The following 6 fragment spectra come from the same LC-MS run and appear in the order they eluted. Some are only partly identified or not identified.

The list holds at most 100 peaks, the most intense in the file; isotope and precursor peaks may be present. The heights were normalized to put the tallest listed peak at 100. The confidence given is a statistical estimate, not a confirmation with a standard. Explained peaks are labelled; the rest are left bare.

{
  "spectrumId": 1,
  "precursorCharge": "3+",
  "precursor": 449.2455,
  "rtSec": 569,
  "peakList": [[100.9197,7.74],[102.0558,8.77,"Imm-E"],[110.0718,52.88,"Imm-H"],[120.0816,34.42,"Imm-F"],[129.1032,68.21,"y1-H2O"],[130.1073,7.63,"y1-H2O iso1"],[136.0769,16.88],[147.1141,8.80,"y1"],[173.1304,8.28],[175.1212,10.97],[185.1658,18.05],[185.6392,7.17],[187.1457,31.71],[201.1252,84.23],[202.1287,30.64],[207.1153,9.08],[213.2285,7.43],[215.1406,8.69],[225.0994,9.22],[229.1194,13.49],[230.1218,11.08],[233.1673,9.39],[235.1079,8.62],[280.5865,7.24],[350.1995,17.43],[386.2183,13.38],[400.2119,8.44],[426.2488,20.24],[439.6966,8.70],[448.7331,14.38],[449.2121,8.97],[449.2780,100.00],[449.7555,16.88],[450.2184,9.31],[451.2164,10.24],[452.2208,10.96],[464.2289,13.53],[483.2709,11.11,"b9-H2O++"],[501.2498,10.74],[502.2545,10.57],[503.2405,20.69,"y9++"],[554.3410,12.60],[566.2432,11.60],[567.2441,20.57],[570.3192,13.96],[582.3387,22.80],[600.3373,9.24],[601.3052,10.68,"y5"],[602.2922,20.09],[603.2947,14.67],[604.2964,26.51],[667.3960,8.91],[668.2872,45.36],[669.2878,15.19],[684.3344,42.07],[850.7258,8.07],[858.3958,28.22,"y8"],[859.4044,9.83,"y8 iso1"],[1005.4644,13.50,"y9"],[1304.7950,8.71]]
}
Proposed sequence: KVIFGAETHTDK
Match probability: 55%

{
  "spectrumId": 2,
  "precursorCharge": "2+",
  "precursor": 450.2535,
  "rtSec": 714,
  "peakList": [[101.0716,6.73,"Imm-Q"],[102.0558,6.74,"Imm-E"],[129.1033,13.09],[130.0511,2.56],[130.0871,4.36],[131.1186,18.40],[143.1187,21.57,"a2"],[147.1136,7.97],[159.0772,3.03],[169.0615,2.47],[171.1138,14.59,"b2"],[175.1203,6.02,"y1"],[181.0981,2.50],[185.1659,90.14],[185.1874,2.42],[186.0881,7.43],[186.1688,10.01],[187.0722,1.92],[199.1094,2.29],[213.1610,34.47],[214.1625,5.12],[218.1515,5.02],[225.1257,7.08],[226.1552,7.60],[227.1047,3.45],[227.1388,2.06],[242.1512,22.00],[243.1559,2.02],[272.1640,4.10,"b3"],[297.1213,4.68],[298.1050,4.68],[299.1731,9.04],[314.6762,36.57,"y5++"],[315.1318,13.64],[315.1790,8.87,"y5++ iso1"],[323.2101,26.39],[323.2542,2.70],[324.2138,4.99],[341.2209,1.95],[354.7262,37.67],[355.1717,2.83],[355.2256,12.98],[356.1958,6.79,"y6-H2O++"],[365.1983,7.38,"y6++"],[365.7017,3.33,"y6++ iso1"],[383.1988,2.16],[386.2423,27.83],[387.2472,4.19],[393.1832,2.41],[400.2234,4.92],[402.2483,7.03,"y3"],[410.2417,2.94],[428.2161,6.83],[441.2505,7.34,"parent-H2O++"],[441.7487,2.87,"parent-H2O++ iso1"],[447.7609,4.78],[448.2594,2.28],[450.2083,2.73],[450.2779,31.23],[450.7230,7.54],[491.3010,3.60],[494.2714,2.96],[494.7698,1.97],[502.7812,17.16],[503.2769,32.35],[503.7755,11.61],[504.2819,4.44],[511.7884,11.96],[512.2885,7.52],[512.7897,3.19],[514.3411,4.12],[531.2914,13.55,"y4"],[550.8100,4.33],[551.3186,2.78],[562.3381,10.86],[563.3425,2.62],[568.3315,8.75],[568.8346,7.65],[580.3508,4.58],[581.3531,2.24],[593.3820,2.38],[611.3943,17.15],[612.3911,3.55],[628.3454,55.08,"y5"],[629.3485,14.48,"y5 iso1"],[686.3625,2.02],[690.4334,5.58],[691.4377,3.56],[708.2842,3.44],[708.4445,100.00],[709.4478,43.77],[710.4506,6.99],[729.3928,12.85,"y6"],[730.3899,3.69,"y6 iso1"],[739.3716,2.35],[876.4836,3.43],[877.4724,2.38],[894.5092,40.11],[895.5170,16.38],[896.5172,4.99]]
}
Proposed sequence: GLTPEQVR
Match probability: 65%
Another precursor seems to contribute: IVIQGEPPKPAAK, charge 3, m/z 449.94; its peaks: y1 147.1136, b2 213.1610, y2 218.1515, y4 386.2423, y5 514.3411, y6 611.3943, y7 708.4445, y9 894.5092

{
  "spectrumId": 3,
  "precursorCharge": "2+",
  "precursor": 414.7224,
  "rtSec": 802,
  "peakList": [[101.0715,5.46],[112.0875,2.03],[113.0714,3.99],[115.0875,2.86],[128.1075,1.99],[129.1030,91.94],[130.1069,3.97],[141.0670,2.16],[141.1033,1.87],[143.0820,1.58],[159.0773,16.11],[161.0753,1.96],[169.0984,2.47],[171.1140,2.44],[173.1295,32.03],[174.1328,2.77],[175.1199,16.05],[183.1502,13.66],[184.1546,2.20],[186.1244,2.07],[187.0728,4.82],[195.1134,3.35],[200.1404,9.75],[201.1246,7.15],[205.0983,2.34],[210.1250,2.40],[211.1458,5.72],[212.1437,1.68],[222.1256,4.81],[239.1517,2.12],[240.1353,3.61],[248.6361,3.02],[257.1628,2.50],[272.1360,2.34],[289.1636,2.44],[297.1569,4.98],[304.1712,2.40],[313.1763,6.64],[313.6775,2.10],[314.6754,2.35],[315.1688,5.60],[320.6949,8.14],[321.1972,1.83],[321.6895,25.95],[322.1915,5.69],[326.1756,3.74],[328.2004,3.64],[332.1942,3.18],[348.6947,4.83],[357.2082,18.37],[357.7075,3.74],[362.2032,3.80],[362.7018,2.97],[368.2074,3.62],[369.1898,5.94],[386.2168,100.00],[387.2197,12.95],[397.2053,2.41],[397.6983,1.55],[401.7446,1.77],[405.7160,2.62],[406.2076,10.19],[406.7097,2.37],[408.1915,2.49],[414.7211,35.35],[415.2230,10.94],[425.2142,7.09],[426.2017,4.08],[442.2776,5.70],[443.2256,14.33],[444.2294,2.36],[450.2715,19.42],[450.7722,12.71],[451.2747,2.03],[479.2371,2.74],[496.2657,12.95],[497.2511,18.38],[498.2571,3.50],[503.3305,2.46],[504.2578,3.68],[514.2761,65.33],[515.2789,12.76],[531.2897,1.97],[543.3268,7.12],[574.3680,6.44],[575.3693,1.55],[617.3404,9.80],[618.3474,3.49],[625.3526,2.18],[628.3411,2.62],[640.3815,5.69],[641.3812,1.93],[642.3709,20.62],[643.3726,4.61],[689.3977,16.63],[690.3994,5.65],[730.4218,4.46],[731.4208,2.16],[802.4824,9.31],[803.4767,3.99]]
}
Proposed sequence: unidentified

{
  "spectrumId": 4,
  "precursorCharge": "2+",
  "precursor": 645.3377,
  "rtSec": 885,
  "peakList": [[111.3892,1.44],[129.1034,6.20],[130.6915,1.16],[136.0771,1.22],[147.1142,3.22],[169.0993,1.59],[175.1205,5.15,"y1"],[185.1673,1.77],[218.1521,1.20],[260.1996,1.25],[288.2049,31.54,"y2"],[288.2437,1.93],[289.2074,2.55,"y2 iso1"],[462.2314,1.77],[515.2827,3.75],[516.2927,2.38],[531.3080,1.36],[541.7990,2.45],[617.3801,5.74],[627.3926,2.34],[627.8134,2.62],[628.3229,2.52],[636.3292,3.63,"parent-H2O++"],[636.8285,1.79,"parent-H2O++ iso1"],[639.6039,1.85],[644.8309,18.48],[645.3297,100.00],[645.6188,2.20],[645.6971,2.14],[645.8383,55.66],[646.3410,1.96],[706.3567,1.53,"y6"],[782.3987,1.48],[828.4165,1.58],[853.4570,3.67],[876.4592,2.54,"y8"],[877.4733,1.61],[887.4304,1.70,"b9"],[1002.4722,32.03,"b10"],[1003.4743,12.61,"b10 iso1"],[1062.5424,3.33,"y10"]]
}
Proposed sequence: ARGEAVTAMDIR
Match probability: 90%
PTMs: none
Calculated monoisotopic mass: 1288.6558 Da
Matched intensity: 29%
Stretches of unproven order: A1-R2, G3-E4, A5-V6, T7-M9

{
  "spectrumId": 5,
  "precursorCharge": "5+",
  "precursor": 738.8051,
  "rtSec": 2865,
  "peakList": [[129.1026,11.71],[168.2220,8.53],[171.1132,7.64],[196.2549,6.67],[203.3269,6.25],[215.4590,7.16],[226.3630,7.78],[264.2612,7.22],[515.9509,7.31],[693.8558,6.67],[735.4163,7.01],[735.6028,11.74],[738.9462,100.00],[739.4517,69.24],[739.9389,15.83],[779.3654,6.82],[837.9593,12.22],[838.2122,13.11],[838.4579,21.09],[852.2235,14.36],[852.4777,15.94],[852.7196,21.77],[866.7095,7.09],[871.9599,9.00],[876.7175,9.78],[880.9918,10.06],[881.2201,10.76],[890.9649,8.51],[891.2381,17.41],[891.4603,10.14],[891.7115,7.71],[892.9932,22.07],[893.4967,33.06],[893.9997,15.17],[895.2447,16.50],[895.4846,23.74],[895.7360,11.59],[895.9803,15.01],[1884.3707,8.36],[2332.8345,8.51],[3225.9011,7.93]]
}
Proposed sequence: no confident match

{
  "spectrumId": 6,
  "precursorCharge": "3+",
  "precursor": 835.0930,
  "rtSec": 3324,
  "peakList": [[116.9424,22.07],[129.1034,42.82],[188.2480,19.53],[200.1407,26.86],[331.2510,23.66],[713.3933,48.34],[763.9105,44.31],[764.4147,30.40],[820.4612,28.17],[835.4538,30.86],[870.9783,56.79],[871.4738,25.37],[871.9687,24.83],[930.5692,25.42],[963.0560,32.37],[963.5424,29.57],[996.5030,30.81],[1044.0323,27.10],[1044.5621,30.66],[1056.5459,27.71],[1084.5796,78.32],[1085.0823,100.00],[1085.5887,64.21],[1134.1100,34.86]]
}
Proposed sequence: no confident match

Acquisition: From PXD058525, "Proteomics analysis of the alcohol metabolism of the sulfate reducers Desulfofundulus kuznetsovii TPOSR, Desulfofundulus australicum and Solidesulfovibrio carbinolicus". Protein cleavage by trypsin. Precursors were fragmented using HCD; instrument: Orbitrap Exploris 480.